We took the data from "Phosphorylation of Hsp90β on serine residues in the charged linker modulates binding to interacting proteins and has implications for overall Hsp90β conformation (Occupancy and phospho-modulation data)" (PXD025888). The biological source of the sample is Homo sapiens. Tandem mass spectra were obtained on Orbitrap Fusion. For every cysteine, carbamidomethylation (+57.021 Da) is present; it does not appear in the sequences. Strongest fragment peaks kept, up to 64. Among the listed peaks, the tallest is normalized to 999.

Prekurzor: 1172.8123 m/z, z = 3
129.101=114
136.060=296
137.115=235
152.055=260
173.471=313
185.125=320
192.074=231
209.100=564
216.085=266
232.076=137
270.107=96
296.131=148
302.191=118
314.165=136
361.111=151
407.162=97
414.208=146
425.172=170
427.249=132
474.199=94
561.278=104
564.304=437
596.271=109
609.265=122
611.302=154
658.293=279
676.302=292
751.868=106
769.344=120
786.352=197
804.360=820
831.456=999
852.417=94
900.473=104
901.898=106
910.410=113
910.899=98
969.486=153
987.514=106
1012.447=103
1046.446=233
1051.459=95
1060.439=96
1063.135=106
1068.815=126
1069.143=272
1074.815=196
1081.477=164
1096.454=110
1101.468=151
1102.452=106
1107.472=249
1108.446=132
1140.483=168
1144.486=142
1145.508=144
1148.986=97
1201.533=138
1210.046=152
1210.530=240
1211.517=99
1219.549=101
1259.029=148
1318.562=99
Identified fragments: 185.125 y1 +R(+10.01); 314.165 y2 +E; 427.249 y3 +L; 564.304 y4 +H; 831.456 y7 +PGI; 611.302 y10 2+ +K(+8.01)SS(+79.97); 209.100 b2 +AH; 296.131 b3 +S; 425.172 b4 +E; 561.278 b5 +K(+8.01); 676.302 b6 +D; 804.360 b7 +Q; 900.473 y8-H3PO4; 987.514 y9-H3PO4; 910.410 y16-H3PO4 2+; 407.162 b4-H2O; 658.293 b6-H2O; 786.352 b7-H2O; 910.899 y16-H3PO4 2+ isotope
Assignment: AHSEK(+8.01)DQPPFGDS(+79.97)DDS(+79.97)VEADK(+8.01)SS(+79.97)PGIHLER(+10.01) [fairly high, 90%]
Molecular formula: C118[13C]18H211N32[15N]8O62P3
Intensity explained: 43%
Bonds covered: 12 of 29
Protein's organism: Homo sapiens
Observed mass: 3515.415 Da